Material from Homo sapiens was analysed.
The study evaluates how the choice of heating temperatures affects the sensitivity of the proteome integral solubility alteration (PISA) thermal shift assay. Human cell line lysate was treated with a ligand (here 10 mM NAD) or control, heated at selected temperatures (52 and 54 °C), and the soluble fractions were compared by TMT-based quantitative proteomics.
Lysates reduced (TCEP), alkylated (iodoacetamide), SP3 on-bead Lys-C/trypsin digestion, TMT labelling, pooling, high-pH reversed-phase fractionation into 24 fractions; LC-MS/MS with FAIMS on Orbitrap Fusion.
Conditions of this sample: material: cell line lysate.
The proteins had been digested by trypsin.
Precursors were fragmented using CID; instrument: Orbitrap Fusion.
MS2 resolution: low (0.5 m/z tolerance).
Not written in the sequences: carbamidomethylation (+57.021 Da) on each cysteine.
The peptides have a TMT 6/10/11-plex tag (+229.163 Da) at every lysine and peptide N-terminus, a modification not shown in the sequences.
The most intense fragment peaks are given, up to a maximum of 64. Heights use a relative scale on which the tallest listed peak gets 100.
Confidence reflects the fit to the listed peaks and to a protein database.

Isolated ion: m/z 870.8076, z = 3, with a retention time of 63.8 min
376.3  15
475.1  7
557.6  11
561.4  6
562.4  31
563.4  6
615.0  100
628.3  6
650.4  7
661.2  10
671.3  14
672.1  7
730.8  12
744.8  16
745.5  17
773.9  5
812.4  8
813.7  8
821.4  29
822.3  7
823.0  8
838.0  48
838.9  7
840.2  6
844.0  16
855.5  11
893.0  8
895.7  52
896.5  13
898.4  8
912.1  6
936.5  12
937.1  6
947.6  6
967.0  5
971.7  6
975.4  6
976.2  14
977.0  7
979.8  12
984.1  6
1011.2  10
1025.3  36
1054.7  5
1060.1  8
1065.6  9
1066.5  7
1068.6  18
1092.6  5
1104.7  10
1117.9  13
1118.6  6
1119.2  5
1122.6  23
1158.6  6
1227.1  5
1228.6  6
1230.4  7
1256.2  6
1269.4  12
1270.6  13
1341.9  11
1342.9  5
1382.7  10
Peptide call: RLEIMLQDIFGEDCVSVK [99%]
Molecular formula: C109[13C]8H194N26[15N]2O34S2
Calculated monoisotopic mass: 2609.3963 Da
Intensity explained: 60%
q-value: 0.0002
Source protein: Cleavage and polyadenylation specificity factor subunit 3 (CPSF3, Q9UKF6)
Location: 613-630
Neutral mass: 2609.401 Da
Order not fixed by the main ion series: R1-E3, I4-L6, C14-V15
Peaks accounted for: y1 at 376.3, b7 2+ at 557.6, y3 at 562.4, y3 isotope at 563.4, b8 2+ at 615.0, b3 at 628.3, b9 2+ at 671.3, b10 2+ at 744.8, y12 2+ at 813.7, y5 at 821.4, y5 isotope at 822.3, b12 2+ at 838.0, b5-NH3 at 855.5, b13 2+ at 895.7, y6 at 936.5, b15 2+ at 1025.3, y7 at 1065.6, y7 isotope at 1066.5, b16 2+ at 1068.6, y8 at 1122.6, b8 at 1228.6, b9 at 1341.9, b9 isotope at 1342.9, y10 at 1382.7